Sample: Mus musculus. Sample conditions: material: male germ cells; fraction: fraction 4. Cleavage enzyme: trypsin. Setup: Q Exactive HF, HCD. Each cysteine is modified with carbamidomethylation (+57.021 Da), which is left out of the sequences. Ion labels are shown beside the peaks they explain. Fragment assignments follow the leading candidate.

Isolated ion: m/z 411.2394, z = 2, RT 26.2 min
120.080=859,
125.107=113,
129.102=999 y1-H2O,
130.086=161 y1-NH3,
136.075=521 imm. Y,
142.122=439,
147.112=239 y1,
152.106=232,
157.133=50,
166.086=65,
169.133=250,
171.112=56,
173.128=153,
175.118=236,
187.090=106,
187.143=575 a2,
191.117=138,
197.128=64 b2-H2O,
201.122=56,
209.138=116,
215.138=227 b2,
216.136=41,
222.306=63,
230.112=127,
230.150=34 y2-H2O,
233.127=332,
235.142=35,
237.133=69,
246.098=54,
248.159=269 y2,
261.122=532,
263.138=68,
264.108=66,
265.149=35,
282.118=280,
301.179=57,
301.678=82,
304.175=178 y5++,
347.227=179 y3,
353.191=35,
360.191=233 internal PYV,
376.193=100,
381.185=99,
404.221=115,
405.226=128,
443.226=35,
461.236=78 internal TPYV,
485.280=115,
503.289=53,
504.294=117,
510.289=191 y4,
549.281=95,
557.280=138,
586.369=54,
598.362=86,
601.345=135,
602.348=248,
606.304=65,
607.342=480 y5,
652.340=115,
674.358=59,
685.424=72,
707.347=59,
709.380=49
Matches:
  LTPYVTK - very strong, 99%
PTMs: none | Chemical formula: C39H64N8O11 | Monoisotopic mass: 820.4695 Da | Error: -6.3 ppm | Matched intensity: 40% | Cleavages seen: 5 of 6 | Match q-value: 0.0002 | From protein: Period circadian protein homolog 1 (Per1, O35973) | Location: 318-324 | Species: Mus musculus | Neutral mass: 820.464 Da